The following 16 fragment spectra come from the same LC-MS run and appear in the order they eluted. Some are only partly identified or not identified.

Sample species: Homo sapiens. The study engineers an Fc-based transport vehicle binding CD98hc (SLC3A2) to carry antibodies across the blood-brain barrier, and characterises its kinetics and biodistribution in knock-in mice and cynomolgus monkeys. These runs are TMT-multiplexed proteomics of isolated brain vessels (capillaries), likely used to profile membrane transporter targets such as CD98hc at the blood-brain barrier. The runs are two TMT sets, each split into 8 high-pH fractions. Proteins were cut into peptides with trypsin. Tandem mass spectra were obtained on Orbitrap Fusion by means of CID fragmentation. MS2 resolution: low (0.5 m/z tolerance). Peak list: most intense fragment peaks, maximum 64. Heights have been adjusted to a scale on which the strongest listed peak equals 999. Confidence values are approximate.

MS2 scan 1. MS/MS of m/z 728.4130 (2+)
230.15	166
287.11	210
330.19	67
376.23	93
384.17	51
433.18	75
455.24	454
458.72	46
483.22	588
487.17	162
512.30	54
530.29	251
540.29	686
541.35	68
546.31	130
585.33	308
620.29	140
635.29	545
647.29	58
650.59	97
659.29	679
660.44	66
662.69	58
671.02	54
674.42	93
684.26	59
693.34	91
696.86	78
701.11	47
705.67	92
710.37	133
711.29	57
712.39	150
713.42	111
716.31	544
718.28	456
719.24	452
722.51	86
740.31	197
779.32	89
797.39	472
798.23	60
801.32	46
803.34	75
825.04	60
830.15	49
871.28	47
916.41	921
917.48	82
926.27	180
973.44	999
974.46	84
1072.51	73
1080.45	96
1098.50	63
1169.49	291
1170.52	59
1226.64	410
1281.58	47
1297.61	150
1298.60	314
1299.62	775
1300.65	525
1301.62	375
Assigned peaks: 287.11 is b1; 376.23 is y1; 384.17 is b2; 433.18 is y2; 455.24 is a3; 458.72 is y7^2; 483.22 is b3; 487.17 is y8^2; 512.30 is a4; 540.29 is b4; 541.35 is b4 M+1; 546.31 is y3; 585.33 is y10^2; 635.29 is b5-H2O; 659.29 is y4; 660.44 is y4 M+1; 716.31 is y5; 740.31 is b6; 779.32 is b7-H2O; 797.39 is b7; 798.23 is b7 M+1; 803.34 is y6; 916.41 is y7; 917.48 is y7 M+1; 973.44 is y8; 974.46 is y8 M+1; 1072.51 is y9; 1080.45 is b10; 1169.49 is y10; 1170.52 is y10 M+1
Sequence: (tmt)-GPVGP(ox)SGP(ox)P(ox)GK(tmt)
Reliability: 90%
Modifications: a TMT 6/10/11-plex tag on the N-terminus, oxidation on P5, oxidation on P8, oxidation on P9 and a TMT 6/10/11-plex tag on K11
Share of listed intensity explained: 59%
Protein match: Collagen alpha-1(III) chain (COL3A1, P02461)

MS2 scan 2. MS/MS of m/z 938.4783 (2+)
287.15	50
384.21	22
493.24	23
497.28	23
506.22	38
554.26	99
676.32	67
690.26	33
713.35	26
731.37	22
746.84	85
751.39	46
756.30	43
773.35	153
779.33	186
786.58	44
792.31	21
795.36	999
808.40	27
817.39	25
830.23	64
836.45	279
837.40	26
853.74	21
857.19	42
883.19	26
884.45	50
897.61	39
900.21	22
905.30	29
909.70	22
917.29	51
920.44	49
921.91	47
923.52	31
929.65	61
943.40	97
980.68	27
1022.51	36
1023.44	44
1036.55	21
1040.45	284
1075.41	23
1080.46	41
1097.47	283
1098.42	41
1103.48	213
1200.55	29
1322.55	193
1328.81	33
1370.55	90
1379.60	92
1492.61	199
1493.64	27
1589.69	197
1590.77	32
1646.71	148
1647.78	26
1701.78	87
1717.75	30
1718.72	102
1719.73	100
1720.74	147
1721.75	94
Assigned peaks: 287.15 is b1; 384.21 is b2; 497.28 is b3; 506.22 is y4; 554.26 is b4; 676.32 is y6; 690.26 is y14^2; 746.84 is y15^2; 751.39 is a6; 756.30 is y7-NH3; 773.35 is y7; 779.33 is b6; 795.36 is y16^2; 808.40 is a7; 830.23 is y8; 836.45 is b7; 837.40 is b7 M+1; 929.65 is prec-H2O^2; 943.40 is y9; 1022.51 is y10-H2O; 1023.44 is y10-NH3; 1040.45 is y10; 1075.41 is a10; 1080.46 is y11-NH3; 1097.47 is y11; 1098.42 is y11 M+1; 1103.48 is b10; 1200.55 is b11; 1322.55 is y13; 1370.55 is b13; 1379.60 is y14; 1492.61 is y15; 1493.64 is y15 M+1; 1589.69 is y16; 1590.77 is y16 M+1; 1701.78 is b16
Sequence: (tmt)-GPP(ox)GPQGPP(ox)GPP(ox)GPSFR
Reliability: 75%
Other contenders: none of these [25%]

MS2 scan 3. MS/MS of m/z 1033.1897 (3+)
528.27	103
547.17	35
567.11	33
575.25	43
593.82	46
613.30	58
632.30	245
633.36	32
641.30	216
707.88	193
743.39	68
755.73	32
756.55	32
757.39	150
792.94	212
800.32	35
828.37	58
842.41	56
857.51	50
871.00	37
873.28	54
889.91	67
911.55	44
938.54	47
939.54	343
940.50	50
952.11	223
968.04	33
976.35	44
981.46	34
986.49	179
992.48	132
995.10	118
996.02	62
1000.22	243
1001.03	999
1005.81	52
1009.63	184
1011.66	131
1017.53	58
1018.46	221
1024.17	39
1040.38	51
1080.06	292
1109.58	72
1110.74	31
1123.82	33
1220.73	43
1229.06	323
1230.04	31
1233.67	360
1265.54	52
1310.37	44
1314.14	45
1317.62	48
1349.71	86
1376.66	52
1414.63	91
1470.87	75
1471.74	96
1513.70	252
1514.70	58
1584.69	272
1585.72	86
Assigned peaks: 528.27 is b4; 575.25 is y4; 632.30 is y5; 633.36 is y5 M+1; 641.30 is b5; 707.88 is y13^2; 757.39 is b14^2; 792.94 is y15^2; 842.41 is b16^2; 889.91 is y17^2; 939.54 is b8; 940.50 is b8 M+1; 995.10 is y19^2; 1018.46 is y9; 1040.38 is b20^2; 1080.06 is y21^2; 1109.58 is b10; 1110.74 is b10 M+1; 1229.06 is y24^2; 1233.67 is b24^2; 1314.14 is y26^2; 1317.62 is y12; 1349.71 is y27^2; 1376.66 is b13; 1414.63 is y13; 1471.74 is y14; 1513.70 is b14; 1514.70 is b14 M+1; 1584.69 is y15; 1585.72 is y15 M+1
Sequence: (tmt)-GLAGLP(ox)GQP(ox)GPP(ox)GHP(ox)GPP(ox)GEP(ox)GTDGAAGK(tmt)
Reliability: 45%
Other contenders: (tmt)-GLAGLP(ox)GQP(ox)GP(ox)PGHP(ox)GPP(ox)GEP(ox)GTDGAAGK(tmt) [25%]; none of these [30%]
These differ only in where the modification sits.

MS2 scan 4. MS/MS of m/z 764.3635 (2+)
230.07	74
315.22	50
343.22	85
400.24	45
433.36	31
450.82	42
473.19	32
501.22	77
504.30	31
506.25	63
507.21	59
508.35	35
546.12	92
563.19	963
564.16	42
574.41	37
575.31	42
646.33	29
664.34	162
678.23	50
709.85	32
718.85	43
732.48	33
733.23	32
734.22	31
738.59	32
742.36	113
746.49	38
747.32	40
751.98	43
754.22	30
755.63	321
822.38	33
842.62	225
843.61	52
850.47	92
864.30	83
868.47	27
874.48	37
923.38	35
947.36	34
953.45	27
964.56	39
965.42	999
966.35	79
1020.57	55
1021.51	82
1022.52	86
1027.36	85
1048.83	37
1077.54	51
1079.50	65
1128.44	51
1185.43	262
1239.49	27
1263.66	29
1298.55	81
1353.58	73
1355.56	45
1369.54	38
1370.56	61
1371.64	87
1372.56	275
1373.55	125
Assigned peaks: 315.22 is a1; 343.22 is b1; 400.24 is b2; 501.22 is b3; 546.12 is y4-NH3; 563.19 is y4; 564.16 is y4 M+1; 646.33 is b4-H2O; 664.34 is b4; 678.23 is y5; 755.63 is prec-H2O^2; 850.47 is b5; 864.30 is y6; 947.36 is b6-H2O; 965.42 is b6; 966.35 is b6 M+1; 1027.36 is y7; 1079.50 is b7; 1128.44 is y8; 1185.43 is y9; 1239.49 is b8; 1353.58 is b9
Sequence: (tmt)-LGTYWDNC(cam)NR
Reliability: 99%
Modifications: a TMT 6/10/11-plex tag on the N-terminus and carbamidomethylation on C8
Share of listed intensity explained: 61%
Protein match: Tubulointerstitial nephritis antigen-like (TINAGL1, Q9GZM7)

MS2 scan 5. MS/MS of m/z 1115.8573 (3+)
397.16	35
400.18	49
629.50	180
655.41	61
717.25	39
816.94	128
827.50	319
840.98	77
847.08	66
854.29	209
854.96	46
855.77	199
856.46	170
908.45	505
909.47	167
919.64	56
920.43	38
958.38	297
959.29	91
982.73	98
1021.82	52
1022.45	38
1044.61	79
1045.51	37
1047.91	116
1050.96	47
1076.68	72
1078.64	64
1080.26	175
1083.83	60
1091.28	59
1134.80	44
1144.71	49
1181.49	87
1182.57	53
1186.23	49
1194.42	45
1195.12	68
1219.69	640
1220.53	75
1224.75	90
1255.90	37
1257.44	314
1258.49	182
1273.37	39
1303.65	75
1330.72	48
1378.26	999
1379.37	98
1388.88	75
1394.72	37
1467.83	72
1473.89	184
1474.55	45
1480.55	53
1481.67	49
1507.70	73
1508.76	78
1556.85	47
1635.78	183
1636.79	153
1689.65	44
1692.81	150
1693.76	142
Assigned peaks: 400.18 is b2; 629.50 is y13^2; 717.25 is y7; 827.50 is y17^2; 855.77 is y18^2; 908.45 is b8; 909.47 is b8 M+1; 958.38 is y10; 959.29 is y10 M+1; 1021.82 is y21^2; 1078.64 is b10; 1219.69 is y25^2; 1257.44 is y13; 1258.49 is y13 M+1; 1303.65 is b12; 1378.26 is b28-H2O^2; 1473.89 is y31^2; 1507.70 is b14; 1508.76 is b14 M+1; 1635.78 is b15; 1636.79 is b15 M+1; 1692.81 is b16; 1693.76 is b16 M+1
Sequence: (tmt)-GLP(ox)GPP(ox)GAP(ox)GPQGFQGPP(ox)GEP(ox)GEP(ox)GASGPM(ox)GPR
Reliability: 35%
Other contenders: none of these [65%]

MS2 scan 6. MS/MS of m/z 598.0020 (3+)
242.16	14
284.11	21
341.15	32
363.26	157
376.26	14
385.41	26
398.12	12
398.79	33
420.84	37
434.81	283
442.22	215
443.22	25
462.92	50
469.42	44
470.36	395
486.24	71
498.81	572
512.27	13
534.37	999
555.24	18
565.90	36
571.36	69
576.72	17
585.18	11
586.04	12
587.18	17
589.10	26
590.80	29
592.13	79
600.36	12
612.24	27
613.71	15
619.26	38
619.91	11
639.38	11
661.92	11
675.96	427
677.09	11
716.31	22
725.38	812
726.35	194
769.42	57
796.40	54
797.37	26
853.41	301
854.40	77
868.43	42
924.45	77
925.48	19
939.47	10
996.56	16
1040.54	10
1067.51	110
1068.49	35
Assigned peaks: 363.26 is y7^2; 398.79 is y8^2; 434.81 is b8^2; 442.22 is y4; 443.22 is y4 M+1; 462.92 is y10^2; 470.36 is b9^2; 486.24 is b4; 498.81 is b10^2; 534.37 is b11^2; 571.36 is a5; 590.80 is b12^2; 612.24 is y6; 619.26 is b13^2; 675.96 is b14^2; 725.38 is y7; 726.35 is y7 M+1; 769.42 is b7; 796.40 is y8; 797.37 is y8 M+1; 853.41 is y9; 854.40 is y9 M+1; 868.43 is b8; 924.45 is y10; 925.48 is y10 M+1; 939.47 is b9; 996.56 is b10; 1067.51 is b11; 1068.49 is b11 M+1
Sequence: (tmt)-GAAGLP(ox)GVAGAP(ox)GLP(ox)GPR
Reliability: 70%
Other contenders: none of these [30%]

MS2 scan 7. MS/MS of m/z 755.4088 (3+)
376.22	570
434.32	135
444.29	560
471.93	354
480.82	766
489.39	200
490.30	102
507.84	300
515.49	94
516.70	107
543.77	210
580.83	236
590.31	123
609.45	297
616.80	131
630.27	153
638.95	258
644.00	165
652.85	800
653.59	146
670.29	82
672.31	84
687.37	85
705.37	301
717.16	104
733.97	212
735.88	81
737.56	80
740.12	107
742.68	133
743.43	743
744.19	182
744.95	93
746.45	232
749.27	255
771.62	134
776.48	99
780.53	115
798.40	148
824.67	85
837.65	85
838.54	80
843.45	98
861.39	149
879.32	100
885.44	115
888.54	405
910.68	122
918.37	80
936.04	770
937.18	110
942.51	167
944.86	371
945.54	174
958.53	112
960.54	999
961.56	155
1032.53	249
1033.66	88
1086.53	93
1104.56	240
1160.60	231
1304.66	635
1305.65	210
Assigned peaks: 376.22 is y1; 444.29 is b2; 480.82 is y7^2; 489.39 is y2; 580.83 is b8^2; 590.31 is y3; 609.45 is b9^2; 616.80 is y10^2; 644.00 is b10-H2O^2; 652.85 is b10^2; 670.29 is b4; 687.37 is y4-H2O; 705.37 is y4; 733.97 is y12^2; 735.88 is b12-H2O^2; 771.62 is b13-H2O^2; 776.48 is y5; 780.53 is b13^2 or b5-H2O; 798.40 is b5; 885.44 is b6; 888.54 is b15^2; 936.04 is b16-H2O^2; 942.51 is y7-H2O; 944.86 is b16^2; 960.54 is y7; 961.56 is y7 M+1; 1032.53 is b7; 1033.66 is b7 M+1; 1104.56 is y9; 1160.60 is b8; 1304.66 is b10; 1305.65 is b10 M+1
Sequence: (tmt)-TIPEQSFQGSPSADTLK(tmt)
Reliability: 99%
Modifications: a TMT 6/10/11-plex tag on the N-terminus and a TMT 6/10/11-plex tag on K17
Share of listed intensity explained: 65%
Protein match: Collagen alpha-2(IV) chain (COL4A2, P08572)

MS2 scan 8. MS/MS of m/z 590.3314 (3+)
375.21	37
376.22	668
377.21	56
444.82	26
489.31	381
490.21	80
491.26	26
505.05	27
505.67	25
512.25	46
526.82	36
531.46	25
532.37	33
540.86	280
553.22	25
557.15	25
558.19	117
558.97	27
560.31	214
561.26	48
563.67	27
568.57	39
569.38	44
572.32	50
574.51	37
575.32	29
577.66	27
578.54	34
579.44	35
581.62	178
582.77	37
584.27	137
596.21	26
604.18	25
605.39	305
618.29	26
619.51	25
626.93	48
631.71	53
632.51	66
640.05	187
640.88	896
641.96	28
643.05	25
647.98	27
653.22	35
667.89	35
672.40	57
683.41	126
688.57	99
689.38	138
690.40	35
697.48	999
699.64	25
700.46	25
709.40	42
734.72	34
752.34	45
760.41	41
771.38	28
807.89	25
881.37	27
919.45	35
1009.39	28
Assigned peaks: 376.22 is y1; 377.21 is y1 M+1; 489.31 is y2; 490.21 is y2 M+1; 540.86 is b10^2; 560.31 is y3; 561.26 is y3 M+1; 584.27 is prec-H2O^3; 605.39 is b11^2; 640.88 is b12^2; 653.22 is b6; 672.40 is y4-NH3; 688.57 is b13-H2O^2; 689.38 is y4; 690.40 is y4 M+1; 697.48 is b13^2; 709.40 is y11^2; 752.34 is b7; 760.41 is y5; 881.37 is b8; 1009.39 is b9
Sequence: THLPGFVEQAEALK(tmt)
Reliability: 99%
Modifications: a TMT 6/10/11-plex tag on K14
Share of listed intensity explained: 71%
Protein match: Peroxiredoxin-5, mitochondrial (PRDX5, P30044)

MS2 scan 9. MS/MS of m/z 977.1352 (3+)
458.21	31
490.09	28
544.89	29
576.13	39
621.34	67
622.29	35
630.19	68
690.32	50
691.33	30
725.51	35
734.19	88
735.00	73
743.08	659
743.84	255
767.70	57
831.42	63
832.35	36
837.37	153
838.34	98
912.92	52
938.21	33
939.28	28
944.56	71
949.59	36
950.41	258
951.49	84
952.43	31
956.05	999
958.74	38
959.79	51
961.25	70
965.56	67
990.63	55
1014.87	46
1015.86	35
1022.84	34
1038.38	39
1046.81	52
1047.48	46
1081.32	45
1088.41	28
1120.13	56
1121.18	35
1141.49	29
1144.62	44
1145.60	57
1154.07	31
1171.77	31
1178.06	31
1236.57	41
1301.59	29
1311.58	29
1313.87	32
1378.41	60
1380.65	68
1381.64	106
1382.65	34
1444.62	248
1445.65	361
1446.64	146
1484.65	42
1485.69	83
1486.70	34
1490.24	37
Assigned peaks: 458.21 is b2; 621.34 is b3; 622.29 is b3 M+1; 690.32 is y5; 734.19 is y12-H2O^2; 743.08 is y12^2; 831.42 is b5; 832.35 is b5 M+1; 837.37 is y6; 838.34 is y6 M+1; 912.92 is b14-H2O^2; 950.41 is y7; 951.49 is y7 M+1; 1141.49 is b7; 1144.62 is y9; 1236.57 is y20^2; 1311.58 is b9-H2O; 1444.62 is b10; 1485.69 is y12; 1486.70 is y12 M+1
Sequence: (tmt)-VEYPIM(ox)YSTDPEN(deam)GHIFNC(cam)IQR
Reliability: 40%
Other contenders: (tmt)-VEYPIM(ox)YSTDPENGHIFNC(cam)IQR as its M+1 isotope [20%]; (tmt)-VEYPIM(ox)YSTDPENGHIFN(deam)C(cam)IQR [10%]; none of these [30%]

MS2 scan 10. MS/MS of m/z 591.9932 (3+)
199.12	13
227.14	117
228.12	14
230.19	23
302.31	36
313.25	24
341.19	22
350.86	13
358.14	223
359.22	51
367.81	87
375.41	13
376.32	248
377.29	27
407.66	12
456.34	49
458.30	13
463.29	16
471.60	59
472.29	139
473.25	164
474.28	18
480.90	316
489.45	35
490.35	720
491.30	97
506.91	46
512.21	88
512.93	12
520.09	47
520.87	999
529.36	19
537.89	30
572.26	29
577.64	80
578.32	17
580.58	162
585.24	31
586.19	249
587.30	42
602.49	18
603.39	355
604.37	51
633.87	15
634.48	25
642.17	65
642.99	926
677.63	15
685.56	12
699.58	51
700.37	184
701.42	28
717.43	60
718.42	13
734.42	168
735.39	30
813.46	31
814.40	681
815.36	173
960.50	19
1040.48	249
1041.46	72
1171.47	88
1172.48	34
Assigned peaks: 302.31 is y3^2; 367.81 is y4^2; 376.32 is y1; 377.29 is y1 M+1; 456.34 is b6^2; 473.25 is y2-NH3; 474.28 is y2-NH3 M+1; 480.90 is y6^2; 490.35 is y2; 491.30 is y2 M+1; 512.21 is b7-H2O^2 or b7-NH3^2; 520.87 is b7^2; 537.89 is y7^2; 587.30 is b3; 603.39 is y3; 604.37 is y3 M+1; 642.99 is b9^2; 700.37 is b4; 701.42 is b4 M+1; 717.43 is y4-NH3; 718.42 is y4-NH3 M+1; 734.42 is y4; 735.39 is y4 M+1; 814.40 is b5; 815.36 is b5 M+1; 960.50 is y6; 1040.48 is b7; 1041.46 is b7 M+1; 1171.47 is b8; 1172.48 is b8 M+1
Sequence: (tmt)-PMEINPEMLNK(tmt)
Reliability: 99%
Modifications: a TMT 6/10/11-plex tag on the N-terminus and a TMT 6/10/11-plex tag on K11
Share of listed intensity explained: 78%
Protein match: Ubiquitin carboxyl-terminal hydrolase isozyme L1 (UCHL1, P09936)

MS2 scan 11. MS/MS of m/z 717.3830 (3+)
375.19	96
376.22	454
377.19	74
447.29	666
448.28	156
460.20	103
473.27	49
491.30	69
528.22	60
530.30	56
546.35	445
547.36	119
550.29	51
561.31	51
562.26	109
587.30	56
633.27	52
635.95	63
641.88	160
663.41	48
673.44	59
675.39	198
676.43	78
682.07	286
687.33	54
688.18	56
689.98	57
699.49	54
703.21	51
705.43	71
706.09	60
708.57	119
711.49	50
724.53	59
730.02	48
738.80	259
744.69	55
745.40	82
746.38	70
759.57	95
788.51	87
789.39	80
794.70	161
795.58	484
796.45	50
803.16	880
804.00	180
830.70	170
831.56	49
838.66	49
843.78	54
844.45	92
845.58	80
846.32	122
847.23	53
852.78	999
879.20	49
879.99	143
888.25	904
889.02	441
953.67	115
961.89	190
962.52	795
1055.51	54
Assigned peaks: 375.19 is b3; 376.22 is y1; 377.19 is y1 M+1; 447.29 is y2; 448.28 is y2 M+1; 546.35 is y3; 547.36 is y3 M+1; 561.31 is b4; 641.88 is y14^3; 675.39 is y4; 676.43 is y4 M+1; 682.07 is b11^2; 687.33 is y10^2; 738.80 is b12^2; 745.40 is y11^2; 788.51 is y5; 795.58 is y12^2; 803.16 is b13^2; 846.32 is b7-H2O; 847.23 is b7-H2O M+1; 852.78 is b14^2; 888.25 is b15^2 or y13^2; 961.89 is y14^2
Sequence: NIFWTDSNLDRIEVAK(tmt)
Reliability: 99%
Modifications: a TMT 6/10/11-plex tag on K16
Share of listed intensity explained: 62%
Protein match: Nidogen-1 (NID1, P14543)

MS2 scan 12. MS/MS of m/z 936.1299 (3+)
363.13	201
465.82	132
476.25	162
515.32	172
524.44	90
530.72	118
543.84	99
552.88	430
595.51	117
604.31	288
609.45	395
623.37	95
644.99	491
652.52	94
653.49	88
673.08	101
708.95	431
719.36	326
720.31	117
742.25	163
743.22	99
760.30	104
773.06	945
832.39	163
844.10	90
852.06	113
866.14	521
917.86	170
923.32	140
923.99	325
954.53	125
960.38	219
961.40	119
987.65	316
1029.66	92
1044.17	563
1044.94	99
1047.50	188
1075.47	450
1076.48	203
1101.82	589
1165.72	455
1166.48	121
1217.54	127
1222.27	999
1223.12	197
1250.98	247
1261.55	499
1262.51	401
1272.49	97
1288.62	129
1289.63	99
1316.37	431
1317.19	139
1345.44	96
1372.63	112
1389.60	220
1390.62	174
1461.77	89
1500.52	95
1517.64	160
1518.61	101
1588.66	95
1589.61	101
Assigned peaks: 363.13 is y3; 476.25 is y4; 524.44 is b7^2; 552.88 is b8^2; 604.31 is y5; 609.45 is b9^2; 623.37 is b3; 644.99 is b10^2; 708.95 is b11^2; 719.36 is y6; 720.31 is y6 M+1; 742.25 is b4-H2O; 743.22 is b4-H2O M+1; 760.30 is b4; 773.06 is b12^2; 832.39 is y7; 866.14 is b13^2; 923.32 is b14^2; 960.38 is y8; 961.40 is y8 M+1; 987.65 is b15^2; 1044.17 is b16^2; 1047.50 is b7; 1075.47 is y9; 1076.48 is y9 M+1; 1101.82 is b17^2; 1165.72 is b18^2; 1217.54 is b9; 1222.27 is b19^2; 1250.98 is b20^2; 1261.55 is y10; 1262.51 is y10 M+1; 1288.62 is b10; 1289.63 is b10 M+1; 1316.37 is b21^2; 1372.63 is y11-NH3; 1389.60 is y11; 1390.62 is y11 M+1; 1517.64 is y12; 1518.61 is y12 M+1; 1588.66 is y13; 1589.61 is y13 M+1
Sequence: (tmt)-YTEHSTVGLAQQWDQLDQLGMR as its M+1 isotope
Reliability: 90%
Modifications: a TMT 6/10/11-plex tag on the N-terminus
Share of listed intensity explained: 81%
Protein match: Spectrin alpha chain, non-erythrocytic 1 (SPTAN1, Q13813)

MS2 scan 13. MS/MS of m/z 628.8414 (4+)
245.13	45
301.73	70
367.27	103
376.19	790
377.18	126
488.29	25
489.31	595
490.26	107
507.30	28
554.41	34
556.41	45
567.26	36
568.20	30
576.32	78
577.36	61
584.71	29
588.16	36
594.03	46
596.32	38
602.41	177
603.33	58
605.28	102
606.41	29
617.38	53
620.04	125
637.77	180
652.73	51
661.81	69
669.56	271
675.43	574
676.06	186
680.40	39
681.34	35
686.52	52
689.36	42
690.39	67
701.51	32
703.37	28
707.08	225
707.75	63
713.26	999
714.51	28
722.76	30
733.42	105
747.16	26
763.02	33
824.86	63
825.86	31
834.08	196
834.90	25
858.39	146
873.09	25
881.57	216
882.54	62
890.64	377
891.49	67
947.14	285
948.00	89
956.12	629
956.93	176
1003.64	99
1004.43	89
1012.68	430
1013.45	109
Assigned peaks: 245.13 is y2^2; 301.73 is y3^2; 367.27 is y4^2; 376.19 is y1; 377.18 is y1 M+1; 489.31 is y2; 490.26 is y2 M+1; 602.41 is y3; 603.33 is y3 M+1; 605.28 is b11^2; 661.81 is b12^2; 733.42 is y4; 834.08 is b15^2; 881.57 is b16-H2O^2; 890.64 is b16^2; 947.14 is b17-H2O^2; 956.12 is b17^2; 1003.64 is b18-H2O^2; 1012.68 is b18^2
Sequence: IITHPNFNGNTLDNDIMLIK(tmt)
Reliability: 99%
Modifications: a TMT 6/10/11-plex tag on K20
Share of listed intensity explained: 50%
Protein match: Trypsin (P00761)

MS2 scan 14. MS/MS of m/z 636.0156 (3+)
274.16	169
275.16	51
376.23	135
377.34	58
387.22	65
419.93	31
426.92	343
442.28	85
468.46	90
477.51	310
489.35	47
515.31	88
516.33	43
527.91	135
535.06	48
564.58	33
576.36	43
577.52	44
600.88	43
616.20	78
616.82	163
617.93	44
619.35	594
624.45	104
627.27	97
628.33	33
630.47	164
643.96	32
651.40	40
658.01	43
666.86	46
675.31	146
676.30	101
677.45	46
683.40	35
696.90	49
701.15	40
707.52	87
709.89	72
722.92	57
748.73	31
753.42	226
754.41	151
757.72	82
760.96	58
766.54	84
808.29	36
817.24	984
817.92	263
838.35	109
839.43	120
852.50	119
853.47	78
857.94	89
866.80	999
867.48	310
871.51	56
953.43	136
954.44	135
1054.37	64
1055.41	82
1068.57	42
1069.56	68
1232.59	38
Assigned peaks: 274.16 is y2; 387.22 is y3; 426.92 is b6^2; 442.28 is b2; 468.46 is b7-H2O^2 or y7-H2O^2; 477.51 is b7^2 or y7^2; 515.31 is y4; 527.91 is y8^2; 616.82 is b9^2; 675.31 is y5; 753.42 is b5; 817.24 is b12^2; 838.35 is y6; 852.50 is b6; 853.47 is b6 M+1; 857.94 is b13-H2O^2 or b13-NH3^2; 866.80 is b13^2; 953.43 is y7; 1054.37 is y8; 1068.57 is b8
Sequence: (tmt)-VLPVN(deam)VTDYC(cam)QLVR
Reliability: 95%
Modifications: a TMT 6/10/11-plex tag on the N-terminus, deamidation on N5 and carbamidomethylation on C10
Share of listed intensity explained: 54%
Protein match: Fibrillin-1 (FBN1, P35555)

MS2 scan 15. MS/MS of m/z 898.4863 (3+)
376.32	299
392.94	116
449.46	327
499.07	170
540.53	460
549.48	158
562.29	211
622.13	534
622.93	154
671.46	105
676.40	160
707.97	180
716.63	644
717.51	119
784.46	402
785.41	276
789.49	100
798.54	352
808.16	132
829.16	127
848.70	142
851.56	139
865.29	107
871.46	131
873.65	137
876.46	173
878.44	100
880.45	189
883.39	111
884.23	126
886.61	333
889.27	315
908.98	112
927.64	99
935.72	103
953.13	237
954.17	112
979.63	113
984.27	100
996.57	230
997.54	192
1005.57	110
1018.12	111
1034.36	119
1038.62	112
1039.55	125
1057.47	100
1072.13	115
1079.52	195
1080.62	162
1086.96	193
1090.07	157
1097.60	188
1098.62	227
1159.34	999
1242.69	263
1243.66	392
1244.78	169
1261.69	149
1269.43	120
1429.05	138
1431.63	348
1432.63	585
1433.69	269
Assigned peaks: 376.32 is y1; 449.46 is b7^2; 562.29 is y2; 622.13 is b10-H2O^2; 671.46 is b5; 676.40 is y3; 707.97 is y10-H2O^2; 716.63 is y10^2; 784.46 is b6; 789.49 is y11-H2O^2; 798.54 is y11^2; 876.46 is y5; 908.98 is b15^2; 996.57 is b8; 1005.57 is y6; 1079.52 is b9-H2O; 1080.62 is b9-H2O M+1; 1097.60 is b9; 1159.34 is b19^2; 1242.69 is b10-H2O; 1432.63 is y10; 1433.69 is y10 M+1
Sequence: (tmt)-EALAGLLVTYPN(deam)SQEAENWK(tmt) as its M+1 isotope
Reliability: 55%
Other contenders: (tmt)-EALAGLLVTYPNSQEAENWK(tmt) as its M+2 isotope [20%]; (tmt)-EALAGLLVTYPNSQ(deam)EAENWK(tmt) as its M+1 isotope [10%]
Deamidation and a 13C precursor both add about 1 Da.
Protein match: Microtubule-actin cross-linking factor 1, isoforms 1/2/3/4/5 (MACF1, Q9UPN3)

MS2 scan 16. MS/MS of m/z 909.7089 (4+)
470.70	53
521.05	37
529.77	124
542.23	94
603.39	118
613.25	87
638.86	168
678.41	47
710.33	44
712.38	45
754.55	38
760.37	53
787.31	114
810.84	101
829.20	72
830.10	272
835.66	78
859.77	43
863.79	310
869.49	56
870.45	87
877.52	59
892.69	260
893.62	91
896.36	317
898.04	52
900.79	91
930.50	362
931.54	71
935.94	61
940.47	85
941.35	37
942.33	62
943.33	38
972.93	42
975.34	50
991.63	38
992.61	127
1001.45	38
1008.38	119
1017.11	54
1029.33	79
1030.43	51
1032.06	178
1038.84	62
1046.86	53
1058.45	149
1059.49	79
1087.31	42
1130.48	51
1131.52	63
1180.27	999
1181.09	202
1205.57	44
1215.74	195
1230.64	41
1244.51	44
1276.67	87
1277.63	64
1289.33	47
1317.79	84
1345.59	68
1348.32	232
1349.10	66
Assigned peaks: 470.70 is y9^2; 529.77 is b8^2; 542.23 is y5; 603.39 is b9^2; 613.25 is y6; 638.86 is b10^2; 712.38 is y7; 787.31 is y23^3; 810.84 is y24^3; 870.45 is b6; 940.47 is y9; 941.35 is y9 M+1; 1001.45 is b7; 1131.52 is y22^2; 1180.27 is y23^2; 1205.57 is b9; 1215.74 is y24^2; 1276.67 is b10; 1277.63 is b10 M+1; 1289.33 is y25^2; 1317.79 is y26^2; 1348.32 is b24^2
Sequence: (tmt)-VQALNDMGFAPEPAVVMGHSGEDLPMVAPGNVR as its M+1 isotope
Reliability: 90%
Modifications: a TMT 6/10/11-plex tag on the N-terminus
Share of listed intensity explained: 42%
Protein match: Neuronal cell adhesion molecule (NRCAM, Q92823)